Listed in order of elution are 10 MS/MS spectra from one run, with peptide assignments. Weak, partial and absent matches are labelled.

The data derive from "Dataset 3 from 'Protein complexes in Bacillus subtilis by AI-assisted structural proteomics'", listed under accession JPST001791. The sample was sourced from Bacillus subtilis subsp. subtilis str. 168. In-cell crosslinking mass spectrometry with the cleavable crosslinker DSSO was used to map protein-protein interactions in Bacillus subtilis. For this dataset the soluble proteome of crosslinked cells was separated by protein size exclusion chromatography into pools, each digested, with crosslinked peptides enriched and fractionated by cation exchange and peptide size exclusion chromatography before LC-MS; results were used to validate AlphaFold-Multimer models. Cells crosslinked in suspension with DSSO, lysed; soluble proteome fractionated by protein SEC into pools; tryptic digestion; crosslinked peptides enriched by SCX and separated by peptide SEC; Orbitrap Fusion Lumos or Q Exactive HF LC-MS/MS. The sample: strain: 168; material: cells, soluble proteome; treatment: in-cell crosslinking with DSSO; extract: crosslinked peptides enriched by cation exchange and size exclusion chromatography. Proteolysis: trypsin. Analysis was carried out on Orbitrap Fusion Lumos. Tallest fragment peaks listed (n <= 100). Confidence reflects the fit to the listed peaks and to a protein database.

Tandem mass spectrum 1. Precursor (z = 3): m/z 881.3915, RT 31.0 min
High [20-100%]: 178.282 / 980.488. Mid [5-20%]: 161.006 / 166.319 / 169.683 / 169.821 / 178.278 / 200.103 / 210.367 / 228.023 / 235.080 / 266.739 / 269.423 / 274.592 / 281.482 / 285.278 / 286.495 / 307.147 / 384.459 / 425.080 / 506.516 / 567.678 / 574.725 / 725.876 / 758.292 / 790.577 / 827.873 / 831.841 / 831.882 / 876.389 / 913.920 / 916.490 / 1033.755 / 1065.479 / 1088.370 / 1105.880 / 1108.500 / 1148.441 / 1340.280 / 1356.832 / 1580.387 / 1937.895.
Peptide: RYGHNEM[+15.9949]DEPSTTQPM[+15.9949]LYDAVR (possible)
Fragment annotation: 980.488 = y8, 574.725 = b9²⁺, 831.841 = b14²⁺, 916.490 = y8-CH4SO, 1148.441 = b9

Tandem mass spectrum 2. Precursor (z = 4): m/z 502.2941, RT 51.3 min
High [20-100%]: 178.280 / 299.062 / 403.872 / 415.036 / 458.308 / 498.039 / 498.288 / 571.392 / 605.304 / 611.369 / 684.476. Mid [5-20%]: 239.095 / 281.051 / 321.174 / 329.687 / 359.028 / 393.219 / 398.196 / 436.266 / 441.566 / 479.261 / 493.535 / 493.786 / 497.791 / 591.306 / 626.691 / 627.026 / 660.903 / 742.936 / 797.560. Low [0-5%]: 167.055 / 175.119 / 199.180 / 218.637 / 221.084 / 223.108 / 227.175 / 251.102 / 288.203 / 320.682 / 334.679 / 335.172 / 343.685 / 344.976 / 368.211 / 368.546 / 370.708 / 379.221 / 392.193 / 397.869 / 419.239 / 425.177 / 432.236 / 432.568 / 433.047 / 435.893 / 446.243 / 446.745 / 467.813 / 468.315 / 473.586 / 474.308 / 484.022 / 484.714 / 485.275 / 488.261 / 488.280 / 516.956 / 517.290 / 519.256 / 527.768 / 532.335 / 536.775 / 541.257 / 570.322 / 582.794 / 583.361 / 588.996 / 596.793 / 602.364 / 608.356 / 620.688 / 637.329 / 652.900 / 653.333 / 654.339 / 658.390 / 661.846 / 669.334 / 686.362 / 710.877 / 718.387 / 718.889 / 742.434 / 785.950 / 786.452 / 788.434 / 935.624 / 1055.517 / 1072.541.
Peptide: KLGHSYVGTEHILLGLIR (confident)
Precursor error: +0.0 ppm
Share of listed intensity explained: 59%
Residues whose order the peaks leave open: G3-H4, G8-T9, G15-L16
Fragment annotation: 498.288 = p-NH3⁴⁺ iso1, 684.476 = y6, 571.392 = y5, 498.039 = p-NH3⁴⁺, 458.308 = y4, 611.369 = y11²⁺, 403.872 = b11³⁺, 605.304 = b11²⁺, 660.903 = y12²⁺, 441.566 = b12³⁺, 627.026 = y17³⁺ iso1, 797.560 = y7, 497.791 = p-H2O⁴⁺, 479.261 = b13³⁺, 626.691 = y17³⁺, 393.219 = b7²⁺, 742.936 = y13²⁺ iso1, 436.266 = b4, 343.685 = b6²⁺, 596.793 = b11-NH3²⁺, 786.452 = y14²⁺ iso1, 718.889 = b13²⁺ iso1, 223.108 = internal SY-CO, 1072.541 = b10, 527.768 = b10-H2O²⁺, 661.846 = b12²⁺, 334.679 = b6-H2O²⁺, 536.775 = b10²⁺, 742.434 = y13²⁺, 218.637 = b4²⁺, 517.290 = b14³⁺ iso1, 175.119 = y1, 785.950 = y14²⁺, 686.362 = b6, 588.996 = y16³⁺, 199.180 = internal IL-CO, 335.172 = b6-NH3²⁺, 718.387 = b13²⁺, 669.334 = b6-NH3, 602.364 = y11-H2O²⁺, 516.956 = b14³⁺, 288.203 = y2, 532.335 = y9²⁺, 425.177 = internal GTEH, 251.102 = internal SY, 419.239 = b4-NH3, 227.175 = internal IL, 467.813 = y8²⁺, 653.333 = b12-NH3²⁺, 1055.517 = b10-NH3

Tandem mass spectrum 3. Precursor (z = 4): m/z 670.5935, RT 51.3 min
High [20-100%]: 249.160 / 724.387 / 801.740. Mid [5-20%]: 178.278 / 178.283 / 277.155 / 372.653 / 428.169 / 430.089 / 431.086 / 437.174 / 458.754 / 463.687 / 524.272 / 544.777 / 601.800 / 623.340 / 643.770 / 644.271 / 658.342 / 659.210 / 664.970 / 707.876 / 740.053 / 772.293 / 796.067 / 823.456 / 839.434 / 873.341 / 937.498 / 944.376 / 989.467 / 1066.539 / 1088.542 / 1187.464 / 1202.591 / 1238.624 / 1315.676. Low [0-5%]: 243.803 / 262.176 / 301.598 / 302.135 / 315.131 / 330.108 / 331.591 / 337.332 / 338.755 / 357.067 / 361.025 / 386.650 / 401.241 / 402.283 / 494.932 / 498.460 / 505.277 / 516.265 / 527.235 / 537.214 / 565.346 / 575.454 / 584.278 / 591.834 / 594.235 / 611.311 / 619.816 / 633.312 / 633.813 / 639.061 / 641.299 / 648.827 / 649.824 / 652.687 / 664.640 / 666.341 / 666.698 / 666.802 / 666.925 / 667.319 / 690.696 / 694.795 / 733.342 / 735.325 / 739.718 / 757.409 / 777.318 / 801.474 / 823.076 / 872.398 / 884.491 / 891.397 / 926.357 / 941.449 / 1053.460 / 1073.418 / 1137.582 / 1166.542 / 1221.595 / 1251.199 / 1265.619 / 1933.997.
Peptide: YIGEFDRGDIVVLNGDDVHYVKR (confident)
Precursor error: -0.1 ppm
Share of listed intensity explained: 45%
Residues whose order the peaks leave open: G3-E4, D6-D9, V18-H19, V21-R23
Fragment annotation: 801.740 = y21³⁺, 249.160 = a2, 277.155 = b2, 658.342 = y11²⁺, 707.876 = y12²⁺, 601.800 = y10²⁺, 839.434 = y22³⁺, 740.053 = y19³⁺ iso1, 1088.542 = y9, 1202.591 = y10, 1315.676 = y11, 544.777 = y9²⁺, 458.754 = y7²⁺, 739.718 = y19³⁺, 527.235 = b9²⁺, 1166.542 = b10, 757.409 = y13²⁺, 505.277 = y13³⁺, 565.346 = y4, 401.241 = y6²⁺, 666.341 = p-NH3⁴⁺, 633.813 = b11²⁺ iso1, 1265.619 = b11, 690.696 = y18³⁺, 402.283 = y3, 801.474 = y6, 516.265 = y8²⁺, 1053.460 = b9, 649.824 = y11-NH3²⁺, 633.312 = b11²⁺

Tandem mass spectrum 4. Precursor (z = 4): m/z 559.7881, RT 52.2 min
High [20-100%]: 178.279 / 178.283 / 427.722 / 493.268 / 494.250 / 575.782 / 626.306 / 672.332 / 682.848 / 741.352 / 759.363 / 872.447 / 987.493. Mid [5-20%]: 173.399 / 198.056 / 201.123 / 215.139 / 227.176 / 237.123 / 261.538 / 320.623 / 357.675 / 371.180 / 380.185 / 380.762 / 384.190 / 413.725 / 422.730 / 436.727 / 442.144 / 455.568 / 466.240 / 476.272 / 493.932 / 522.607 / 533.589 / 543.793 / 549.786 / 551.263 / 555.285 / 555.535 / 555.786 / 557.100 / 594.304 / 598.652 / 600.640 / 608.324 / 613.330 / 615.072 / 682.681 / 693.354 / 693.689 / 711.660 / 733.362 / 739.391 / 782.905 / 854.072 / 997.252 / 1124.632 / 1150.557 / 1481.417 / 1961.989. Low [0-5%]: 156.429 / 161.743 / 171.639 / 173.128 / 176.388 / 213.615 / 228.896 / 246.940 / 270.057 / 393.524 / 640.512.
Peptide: REGTDLSIITYGAM[+15.9949]VHESLK (probable)
Precursor error: +1.2 ppm
Share of listed intensity explained: 71%
Residues whose order the peaks leave open: R1-L6, G12-V15, E17-K20
Fragment annotation: 626.306 = y11²⁺, 682.848 = y12²⁺, 872.447 = b8, 741.352 = b7-H2O, 575.782 = y10²⁺, 759.363 = b7, 494.250 = y9²⁺, 493.268 = b9²⁺, 427.722 = b8-H2O²⁺, 987.493 = y9, 672.332 = b6, 739.391 = y13²⁺, 543.793 = b10²⁺, 555.786 = p-NH3⁴⁺ iso1, 371.180 = b7-H2O²⁺, 555.285 = p-H2O⁴⁺, 380.185 = b7²⁺, 1150.557 = y10, 436.727 = b8²⁺, 555.535 = p-NH3⁴⁺, 215.139 = internal IT, 782.905 = y14²⁺, 455.568 = y12³⁺, 613.330 = y5, 384.190 = y10³⁺, 476.272 = y4, 227.176 = internal II, 594.304 = y11-CH4SO²⁺, 201.123 = internal LS, 173.128 = internal LS-CO

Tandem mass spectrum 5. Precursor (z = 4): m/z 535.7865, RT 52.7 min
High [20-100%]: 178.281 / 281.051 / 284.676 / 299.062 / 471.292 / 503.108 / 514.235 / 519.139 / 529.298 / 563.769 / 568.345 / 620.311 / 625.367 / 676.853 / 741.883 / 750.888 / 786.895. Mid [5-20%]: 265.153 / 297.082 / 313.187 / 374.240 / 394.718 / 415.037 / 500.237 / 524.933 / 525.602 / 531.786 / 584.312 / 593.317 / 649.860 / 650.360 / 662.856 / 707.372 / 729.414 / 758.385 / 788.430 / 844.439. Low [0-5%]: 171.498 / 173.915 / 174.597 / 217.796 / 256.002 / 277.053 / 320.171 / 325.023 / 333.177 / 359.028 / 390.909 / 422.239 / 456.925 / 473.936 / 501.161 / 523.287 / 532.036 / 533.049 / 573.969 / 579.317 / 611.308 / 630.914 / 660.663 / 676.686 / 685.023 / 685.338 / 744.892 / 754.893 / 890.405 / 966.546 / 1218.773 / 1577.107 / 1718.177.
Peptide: M[+15.9949]RQETLDHVLLYGPPGLGK (confident)
Precursor error: +1.0 ppm
Share of listed intensity explained: 54%
Residues whose order the peaks leave open: M1-D7, G16-K19
Fragment annotation: 676.853 = b11²⁺, 620.311 = b10²⁺, 471.292 = y5, 786.895 = b13²⁺, 563.769 = b9²⁺, 625.367 = y7, 284.676 = y6²⁺, 568.345 = y6, 514.235 = b8²⁺, 313.187 = y7²⁺, 394.718 = y8²⁺, 758.385 = b12²⁺, 788.430 = y8, 524.933 = b13³⁺, 374.240 = y4, 422.239 = internal PPGLG, 890.405 = b7, 611.308 = b10-H2O²⁺
Further peaks fit a co-eluting peptide: ATKHEQILTYIDSLPVGEK, 4+, precursor 536.29. Ions: 333.177 = y3, 529.298 = y5, 729.414 = y7, 844.439 = y8

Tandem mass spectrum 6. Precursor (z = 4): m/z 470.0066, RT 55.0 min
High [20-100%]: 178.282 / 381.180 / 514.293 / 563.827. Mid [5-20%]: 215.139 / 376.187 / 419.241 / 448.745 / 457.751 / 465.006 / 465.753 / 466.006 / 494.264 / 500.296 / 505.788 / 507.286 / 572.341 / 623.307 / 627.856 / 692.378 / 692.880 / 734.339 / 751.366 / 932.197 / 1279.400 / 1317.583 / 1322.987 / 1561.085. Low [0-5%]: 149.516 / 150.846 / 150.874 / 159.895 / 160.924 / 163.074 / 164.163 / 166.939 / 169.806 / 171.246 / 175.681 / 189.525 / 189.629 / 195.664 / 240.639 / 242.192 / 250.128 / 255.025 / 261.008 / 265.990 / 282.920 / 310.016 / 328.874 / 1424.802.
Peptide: AKKDELQTIVQELSM[+15.9949]K (probable)
Precursor error: -0.1 ppm
Share of listed intensity explained: 45%
Residues whose order the peaks leave open: A1-T8, S14-K16
Fragment annotation: 563.827 = b10²⁺, 514.293 = b9²⁺, 381.180 = y3, 623.307 = y5, 494.264 = y4, 692.880 = b12²⁺ iso1, 627.856 = b11²⁺, 734.339 = y6-NH3, 692.378 = b12²⁺, 457.751 = b8²⁺, 751.366 = y6, 465.753 = p-NH3⁴⁺, 466.006 = p-NH3⁴⁺ iso1, 448.745 = b8-H2O²⁺, 376.187 = y6²⁺, 215.139 = internal TI

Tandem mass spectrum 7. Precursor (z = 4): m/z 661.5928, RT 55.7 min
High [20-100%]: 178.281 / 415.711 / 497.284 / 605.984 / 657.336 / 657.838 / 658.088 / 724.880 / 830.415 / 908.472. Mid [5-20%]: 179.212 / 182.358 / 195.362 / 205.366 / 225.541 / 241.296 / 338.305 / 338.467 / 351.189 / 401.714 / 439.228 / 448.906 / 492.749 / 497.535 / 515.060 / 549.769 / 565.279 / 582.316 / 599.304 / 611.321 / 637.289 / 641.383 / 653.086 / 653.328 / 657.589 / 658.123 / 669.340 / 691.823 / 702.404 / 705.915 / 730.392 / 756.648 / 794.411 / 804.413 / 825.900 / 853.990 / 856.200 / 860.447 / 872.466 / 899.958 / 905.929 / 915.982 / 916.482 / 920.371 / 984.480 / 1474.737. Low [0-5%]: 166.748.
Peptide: KVC[+71.0371]YFTSNGITHIDYKDVDLLK (probable)
Fragment annotation: 497.284 = y8²⁺, 657.336 = p-NH3⁴⁺, 825.900 = b14²⁺, 730.392 = y12²⁺, 916.482 = y16²⁺ iso1, 872.466 = y15²⁺, 915.982 = y16²⁺, 657.589 = p-NH3⁴⁺ iso1, 702.404 = y6, 565.279 = b4

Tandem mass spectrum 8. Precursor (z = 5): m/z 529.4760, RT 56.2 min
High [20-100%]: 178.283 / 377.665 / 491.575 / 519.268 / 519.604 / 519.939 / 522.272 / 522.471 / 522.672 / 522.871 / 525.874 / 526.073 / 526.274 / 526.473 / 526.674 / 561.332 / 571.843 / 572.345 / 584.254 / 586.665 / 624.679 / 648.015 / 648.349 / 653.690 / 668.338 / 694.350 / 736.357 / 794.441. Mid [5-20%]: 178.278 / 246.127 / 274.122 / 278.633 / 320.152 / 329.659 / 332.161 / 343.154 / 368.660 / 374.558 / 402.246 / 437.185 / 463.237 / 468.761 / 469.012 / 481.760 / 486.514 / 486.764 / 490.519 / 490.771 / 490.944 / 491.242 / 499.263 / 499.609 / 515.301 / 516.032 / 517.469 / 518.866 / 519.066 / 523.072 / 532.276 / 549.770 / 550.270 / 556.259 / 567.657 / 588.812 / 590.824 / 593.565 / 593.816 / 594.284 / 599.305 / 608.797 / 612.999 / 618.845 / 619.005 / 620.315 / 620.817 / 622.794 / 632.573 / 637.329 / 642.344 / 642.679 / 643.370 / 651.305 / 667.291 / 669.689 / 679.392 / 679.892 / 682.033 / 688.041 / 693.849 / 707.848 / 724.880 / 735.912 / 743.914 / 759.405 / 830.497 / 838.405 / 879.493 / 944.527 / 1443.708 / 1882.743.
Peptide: VC[+71.0371]YFTSNGITHIDYKDVDLLKK (probable)
Fragment annotation: 526.274 = p-NH3⁵⁺ iso1, 586.665 = y15³⁺, 526.073 = p-NH3⁵⁺, 624.679 = y16³⁺, 526.473 = p-NH3⁵⁺ iso2, 653.690 = y17³⁺, 526.674 = p-NH3⁵⁺ iso3, 584.254 = b4, 561.332 = y9²⁺, 525.874 = p-H2O⁵⁺, 794.441 = y13²⁺, 567.657 = y14³⁺, 667.291 = b5-H2O, 374.558 = y9³⁺, 437.185 = b3, 274.122 = b2, 830.497 = y7, 879.493 = y15²⁺, 556.259 = a4, 246.127 = a2, 618.845 = y10²⁺, 743.914 = y12²⁺

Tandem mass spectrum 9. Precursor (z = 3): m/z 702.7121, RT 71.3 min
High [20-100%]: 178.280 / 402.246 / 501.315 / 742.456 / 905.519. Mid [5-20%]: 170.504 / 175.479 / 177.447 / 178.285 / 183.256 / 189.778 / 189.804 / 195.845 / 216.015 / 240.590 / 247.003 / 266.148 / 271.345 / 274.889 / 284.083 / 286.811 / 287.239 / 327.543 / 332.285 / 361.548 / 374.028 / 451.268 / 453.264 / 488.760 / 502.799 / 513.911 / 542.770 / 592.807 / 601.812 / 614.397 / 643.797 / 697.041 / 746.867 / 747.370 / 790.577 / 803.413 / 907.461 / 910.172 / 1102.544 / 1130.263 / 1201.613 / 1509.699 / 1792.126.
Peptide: TPYKGPVEETVYQLVGGLR (probable)
Precursor error: -0.6 ppm
Share of listed intensity explained: 42%
Residues whose order the peaks leave open: T1-T10, G16-R19
Fragment annotation: 905.519 = y8, 402.246 = y4, 501.315 = y5, 742.456 = y7, 1102.544 = b10, 542.770 = b10-H2O²⁺, 747.370 = b13²⁺ iso1, 453.264 = y8²⁺, 614.397 = y6, 697.041 = p-NH3³⁺, 502.799 = y9²⁺, 746.867 = b13²⁺, 803.413 = b14²⁺, 1201.613 = b11

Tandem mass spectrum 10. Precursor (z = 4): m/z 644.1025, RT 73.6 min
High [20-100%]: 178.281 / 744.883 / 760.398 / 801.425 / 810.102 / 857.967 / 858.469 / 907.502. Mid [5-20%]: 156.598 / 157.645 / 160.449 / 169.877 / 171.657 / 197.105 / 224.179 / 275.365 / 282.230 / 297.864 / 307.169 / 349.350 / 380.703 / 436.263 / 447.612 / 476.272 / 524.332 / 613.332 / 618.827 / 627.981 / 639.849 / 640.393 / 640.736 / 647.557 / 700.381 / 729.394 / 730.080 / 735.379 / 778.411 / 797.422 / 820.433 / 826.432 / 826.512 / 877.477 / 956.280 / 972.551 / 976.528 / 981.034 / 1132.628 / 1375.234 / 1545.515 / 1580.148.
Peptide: AFRPEFINRIDEIIVFHSLEK (probable)
Precursor error: +0.3 ppm
Share of listed intensity explained: 43%
Residues whose order the peaks leave open: A1-E12, S18-K21
Fragment annotation: 801.425 = b13²⁺, 858.469 = p³⁺, 744.883 = b12²⁺, 760.398 = y6, 857.967 = b14²⁺, 907.502 = b15²⁺, 613.332 = y5, 380.703 = y6²⁺, 981.034 = b16²⁺, 972.551 = y8, 639.849 = p-NH3⁴⁺, 307.169 = y5²⁺, 476.272 = y4